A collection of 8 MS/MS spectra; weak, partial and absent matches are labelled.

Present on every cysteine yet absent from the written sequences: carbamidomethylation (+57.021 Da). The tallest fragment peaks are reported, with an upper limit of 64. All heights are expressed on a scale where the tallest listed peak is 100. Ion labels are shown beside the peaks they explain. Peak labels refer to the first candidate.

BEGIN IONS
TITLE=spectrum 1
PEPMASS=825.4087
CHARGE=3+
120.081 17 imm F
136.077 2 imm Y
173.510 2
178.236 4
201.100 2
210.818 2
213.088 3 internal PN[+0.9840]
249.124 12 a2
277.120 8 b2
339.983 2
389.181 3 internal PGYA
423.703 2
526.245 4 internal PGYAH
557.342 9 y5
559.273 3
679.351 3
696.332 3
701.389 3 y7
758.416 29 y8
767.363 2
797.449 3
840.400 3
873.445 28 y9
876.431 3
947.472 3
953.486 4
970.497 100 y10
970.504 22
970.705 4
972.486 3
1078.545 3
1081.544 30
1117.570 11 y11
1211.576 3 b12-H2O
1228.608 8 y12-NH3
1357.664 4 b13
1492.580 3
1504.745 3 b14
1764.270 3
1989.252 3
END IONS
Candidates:
#1 FEPGYAHGLGSLQFPN[+0.9840]GGSPVVSR (confidence 0.90)
Modified residues: deamidation on N16
Error: +0.7 ppm

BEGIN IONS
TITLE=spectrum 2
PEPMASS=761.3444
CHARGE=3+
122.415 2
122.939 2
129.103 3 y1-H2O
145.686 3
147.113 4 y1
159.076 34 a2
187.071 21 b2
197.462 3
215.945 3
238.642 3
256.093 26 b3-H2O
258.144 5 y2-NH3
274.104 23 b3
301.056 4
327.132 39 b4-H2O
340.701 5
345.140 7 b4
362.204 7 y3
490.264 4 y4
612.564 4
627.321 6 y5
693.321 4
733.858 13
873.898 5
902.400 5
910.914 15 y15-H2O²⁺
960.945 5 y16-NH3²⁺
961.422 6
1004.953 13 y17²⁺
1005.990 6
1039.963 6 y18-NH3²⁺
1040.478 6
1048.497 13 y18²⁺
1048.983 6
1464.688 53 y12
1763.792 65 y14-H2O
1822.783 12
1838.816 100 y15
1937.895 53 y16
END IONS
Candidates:
#1 DASAVGW[+15.9949]DHREDAQTHQSQK (confidence 0.35)
#2 something else (confidence 0.65)

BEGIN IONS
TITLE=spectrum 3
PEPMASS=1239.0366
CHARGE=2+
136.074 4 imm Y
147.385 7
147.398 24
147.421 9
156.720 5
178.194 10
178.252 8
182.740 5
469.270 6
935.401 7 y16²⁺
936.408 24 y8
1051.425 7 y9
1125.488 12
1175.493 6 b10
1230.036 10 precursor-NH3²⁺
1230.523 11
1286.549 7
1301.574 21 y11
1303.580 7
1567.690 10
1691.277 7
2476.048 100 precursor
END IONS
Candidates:
#1 YSNIESTDHQHLDAEMQGNMR at M+1 (confidence 0.60)
#2 something else (confidence 0.40)

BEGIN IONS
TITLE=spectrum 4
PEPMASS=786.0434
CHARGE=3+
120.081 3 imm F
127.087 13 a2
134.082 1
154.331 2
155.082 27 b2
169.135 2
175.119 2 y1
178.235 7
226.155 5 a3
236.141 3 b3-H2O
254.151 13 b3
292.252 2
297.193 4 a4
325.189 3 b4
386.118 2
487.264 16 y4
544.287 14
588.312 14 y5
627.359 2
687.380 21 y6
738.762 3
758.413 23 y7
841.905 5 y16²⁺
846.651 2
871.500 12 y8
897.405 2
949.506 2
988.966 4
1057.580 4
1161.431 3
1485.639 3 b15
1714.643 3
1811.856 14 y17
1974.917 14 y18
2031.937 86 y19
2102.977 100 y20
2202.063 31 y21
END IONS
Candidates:
#1 GPVAGYEAEAQGFGELAVTPQSR and a sodium ion in place of a proton (+21.982 Da), position not fixed by the fragments (confidence 0.90)
Protein: Trifunctional enzyme subunit alpha, mitochondrial (LOC113493488, A0A7E5VG73)
Location: 313-335

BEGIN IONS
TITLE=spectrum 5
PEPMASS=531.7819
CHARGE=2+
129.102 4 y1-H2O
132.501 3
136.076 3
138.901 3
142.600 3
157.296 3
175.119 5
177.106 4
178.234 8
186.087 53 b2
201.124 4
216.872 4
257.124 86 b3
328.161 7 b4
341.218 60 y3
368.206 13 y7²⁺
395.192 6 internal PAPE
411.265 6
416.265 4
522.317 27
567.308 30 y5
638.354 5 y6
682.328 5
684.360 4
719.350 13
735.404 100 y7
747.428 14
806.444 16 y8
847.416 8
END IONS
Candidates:
#1 [+43.0058]-AAAAPAPEPPK (confidence 0.85)
#2 something else (confidence 0.15)
Modified residues: carbamylation on the N-terminus
Error: -1.2 ppm

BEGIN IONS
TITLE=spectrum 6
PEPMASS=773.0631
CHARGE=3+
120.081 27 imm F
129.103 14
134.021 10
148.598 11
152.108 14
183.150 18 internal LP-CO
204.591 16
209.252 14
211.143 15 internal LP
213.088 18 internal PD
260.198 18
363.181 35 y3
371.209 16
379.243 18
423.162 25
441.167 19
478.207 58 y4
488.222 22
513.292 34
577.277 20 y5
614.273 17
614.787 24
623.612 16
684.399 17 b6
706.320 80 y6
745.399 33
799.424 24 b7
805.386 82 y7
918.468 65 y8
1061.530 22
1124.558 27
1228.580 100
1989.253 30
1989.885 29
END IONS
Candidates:
#1 ILKEEADLPDFQLVEVN[+0.9840]GMR (confidence 0.90)
Modified residues: deamidation on N17
Error: +0.1 ppm

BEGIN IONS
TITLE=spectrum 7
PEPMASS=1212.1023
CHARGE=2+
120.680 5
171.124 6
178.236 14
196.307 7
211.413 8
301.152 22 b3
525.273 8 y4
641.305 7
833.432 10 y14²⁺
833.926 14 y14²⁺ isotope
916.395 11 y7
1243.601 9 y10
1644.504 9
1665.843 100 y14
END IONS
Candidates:
#1 NSVLDGATPPVETIIFEN[+0.9840]TNYK (confidence 0.50)
#2 NSVLDGATPPVETIIFENTN[+0.9840]YK (confidence 0.10)
#3 something else (confidence 0.40)

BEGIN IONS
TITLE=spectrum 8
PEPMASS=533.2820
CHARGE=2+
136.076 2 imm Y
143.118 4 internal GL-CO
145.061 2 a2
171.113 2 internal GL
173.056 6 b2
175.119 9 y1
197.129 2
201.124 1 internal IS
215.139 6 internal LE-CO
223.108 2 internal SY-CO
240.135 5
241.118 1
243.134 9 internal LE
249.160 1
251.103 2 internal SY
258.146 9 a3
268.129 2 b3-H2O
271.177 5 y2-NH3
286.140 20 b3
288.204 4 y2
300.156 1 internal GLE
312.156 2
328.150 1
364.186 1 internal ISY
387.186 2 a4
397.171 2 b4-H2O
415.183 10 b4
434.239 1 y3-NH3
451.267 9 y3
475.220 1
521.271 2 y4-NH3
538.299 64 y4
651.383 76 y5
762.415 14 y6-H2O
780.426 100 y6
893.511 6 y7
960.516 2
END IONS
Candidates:
#1 DGLEISYIR (confidence 0.99)
Modified residues: none
Error: -0.7 ppm
Protein: Fatty acid-binding protein, muscle (LOC113493519, A0A7E5VGA5)
Location: 99-107
Peptide ends: one end was not made by the enzyme

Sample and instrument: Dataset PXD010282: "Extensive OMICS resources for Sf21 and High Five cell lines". Species listed for the study: Spodoptera frugiperda and Trichoplusia ni. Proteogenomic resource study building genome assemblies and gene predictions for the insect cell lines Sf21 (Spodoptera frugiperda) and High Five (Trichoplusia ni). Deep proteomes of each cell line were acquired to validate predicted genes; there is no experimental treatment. Protease for the digest: trypsin. Fragments with a clear isotope pattern were recalculated as singly charged ions.